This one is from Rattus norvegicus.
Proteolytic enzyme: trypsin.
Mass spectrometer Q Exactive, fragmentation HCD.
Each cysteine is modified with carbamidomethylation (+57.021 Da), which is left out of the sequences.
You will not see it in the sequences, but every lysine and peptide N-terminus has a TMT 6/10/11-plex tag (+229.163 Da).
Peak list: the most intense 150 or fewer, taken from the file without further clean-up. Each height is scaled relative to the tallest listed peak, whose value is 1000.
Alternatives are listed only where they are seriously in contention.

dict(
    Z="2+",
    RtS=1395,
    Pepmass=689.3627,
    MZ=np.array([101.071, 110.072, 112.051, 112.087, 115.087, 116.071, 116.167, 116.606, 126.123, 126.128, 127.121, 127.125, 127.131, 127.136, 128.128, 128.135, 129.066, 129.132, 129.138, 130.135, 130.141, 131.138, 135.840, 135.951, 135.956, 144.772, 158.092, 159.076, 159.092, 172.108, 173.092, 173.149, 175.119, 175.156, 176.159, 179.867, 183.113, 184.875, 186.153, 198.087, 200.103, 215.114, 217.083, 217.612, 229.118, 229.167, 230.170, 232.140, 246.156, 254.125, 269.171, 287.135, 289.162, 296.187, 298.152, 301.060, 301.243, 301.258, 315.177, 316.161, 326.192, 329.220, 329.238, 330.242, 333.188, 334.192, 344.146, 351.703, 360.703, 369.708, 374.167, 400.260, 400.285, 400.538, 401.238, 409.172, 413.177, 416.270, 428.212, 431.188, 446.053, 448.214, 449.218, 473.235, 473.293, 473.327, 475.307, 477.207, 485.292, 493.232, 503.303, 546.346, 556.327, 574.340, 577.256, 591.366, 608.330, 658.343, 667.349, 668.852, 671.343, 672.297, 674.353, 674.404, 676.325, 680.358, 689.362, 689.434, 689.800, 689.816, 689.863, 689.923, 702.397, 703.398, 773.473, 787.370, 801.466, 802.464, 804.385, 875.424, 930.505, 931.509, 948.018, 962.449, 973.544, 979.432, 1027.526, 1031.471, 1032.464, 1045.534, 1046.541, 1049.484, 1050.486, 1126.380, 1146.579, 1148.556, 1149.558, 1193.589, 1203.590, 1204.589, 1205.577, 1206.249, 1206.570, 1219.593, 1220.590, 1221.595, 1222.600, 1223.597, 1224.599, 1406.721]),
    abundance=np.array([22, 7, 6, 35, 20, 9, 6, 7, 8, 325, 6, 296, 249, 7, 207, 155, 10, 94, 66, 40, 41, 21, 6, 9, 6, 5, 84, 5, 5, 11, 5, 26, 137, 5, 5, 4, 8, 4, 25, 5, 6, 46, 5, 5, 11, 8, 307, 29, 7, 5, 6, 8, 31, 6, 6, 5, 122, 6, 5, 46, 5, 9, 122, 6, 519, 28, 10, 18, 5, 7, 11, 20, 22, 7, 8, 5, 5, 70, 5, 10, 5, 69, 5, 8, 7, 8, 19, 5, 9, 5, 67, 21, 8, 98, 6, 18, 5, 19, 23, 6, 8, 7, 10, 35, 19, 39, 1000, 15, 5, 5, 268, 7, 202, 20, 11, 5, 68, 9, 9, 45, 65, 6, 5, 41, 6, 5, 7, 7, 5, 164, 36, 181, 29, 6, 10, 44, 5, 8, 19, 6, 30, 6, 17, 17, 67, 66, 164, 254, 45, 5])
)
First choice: VSSAQVEDTGR
Conf.: 99%
Mods: only the fixed ones | Monoisotopic mass: 1376.7099 Da | Bonds covered: 10 of 10 | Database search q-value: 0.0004 | Neutral mass: 1376.711 Da | Order taken from the database: none
Annotated peaks: 689.362 = precursor^2; 333.188 = y3; 126.128 = reporter ion; 230.170 = tag ion; 127.125 = reporter ion; 127.131 = reporter ion; 128.128 = reporter ion; 702.397 = b5; 1049.484 = y10; 1045.534 = b8; 128.135 = reporter ion; 175.119 = y1; 301.243 = a1; 329.238 = b1; 574.340 = b4; 129.132 = reporter ion; 158.092 = y1-NH3; 416.270 = b2; 448.214 = y4; 801.466 = b6; 503.303 = b3; 129.138 = reporter ion; 930.505 = b7; 215.114 = y2-NH3; 316.161 = y3-NH3; 875.424 = y8; 130.141 = reporter ion; 962.449 = y9; 130.135 = reporter ion; 680.358 = precursor-H2O^2; 1046.541 = b8 M+1; 674.404 = a5; 112.087 = imm. R-NH3; 1050.486 = y10 M+1; 232.140 = y2; 334.192 = y3 M+1; 101.071 = imm. Q; 546.346 = a4; 131.138 = reporter ion; 703.398 = b5 M+1; 676.325 = y6; 475.307 = a3; 374.167 = int. SSAQ; 172.108 = int. AQ-CO; 773.473 = a6; 229.118 = int. VE; 1146.579 = b9; 344.146 = int. VED; 431.188 = y4-NH3; 804.385 = y7; 485.292 = b3-H2O; 802.464 = b6 M+1; 287.135 = int. SAQ; 126.123 = reporter ion; 556.327 = b4-H2O; 1031.471 = y10-H2O; 1027.526 = b8-H2O; 127.136 = reporter ion; 931.509 = b7 M+1; 330.242 = b1 M+1; 127.121 = reporter ion; 577.256 = y5; 200.103 = int. AQ; 315.177 = y3-H2O; 449.218 = y4 M+1; 217.083 = int. DT; 428.212 = int. AQVE; 159.076 = int. SA